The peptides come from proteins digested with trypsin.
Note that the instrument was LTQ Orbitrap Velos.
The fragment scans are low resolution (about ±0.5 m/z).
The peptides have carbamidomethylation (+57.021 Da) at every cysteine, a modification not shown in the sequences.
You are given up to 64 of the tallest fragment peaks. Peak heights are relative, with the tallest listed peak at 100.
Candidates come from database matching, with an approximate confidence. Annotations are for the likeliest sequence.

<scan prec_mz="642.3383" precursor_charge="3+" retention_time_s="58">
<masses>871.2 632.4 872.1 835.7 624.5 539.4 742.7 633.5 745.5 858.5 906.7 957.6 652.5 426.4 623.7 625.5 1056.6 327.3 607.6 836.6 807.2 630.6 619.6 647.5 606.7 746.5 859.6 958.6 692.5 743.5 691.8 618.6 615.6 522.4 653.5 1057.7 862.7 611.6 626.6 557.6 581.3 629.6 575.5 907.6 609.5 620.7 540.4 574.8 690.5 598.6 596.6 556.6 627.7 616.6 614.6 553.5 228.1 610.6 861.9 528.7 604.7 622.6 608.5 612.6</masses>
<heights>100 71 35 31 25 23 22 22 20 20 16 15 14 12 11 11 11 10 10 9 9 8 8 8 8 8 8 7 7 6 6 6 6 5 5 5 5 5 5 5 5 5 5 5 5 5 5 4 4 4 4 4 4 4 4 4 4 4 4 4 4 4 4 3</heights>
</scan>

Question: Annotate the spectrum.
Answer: 647.5 = y_5, 691.8 = y_12(2+), 742.7 = y_13(2+) +T, 807.2 = y_14(2+) +E, 835.7 = y_15(2+) +G, 871.2 = y_16(2+) +A, 906.7 = y_17(2+) +A, 228.1 = a_3

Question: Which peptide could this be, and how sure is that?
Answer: LAAGETVAVEHAEPVYLR
Match probability: 99%
Runners-up: none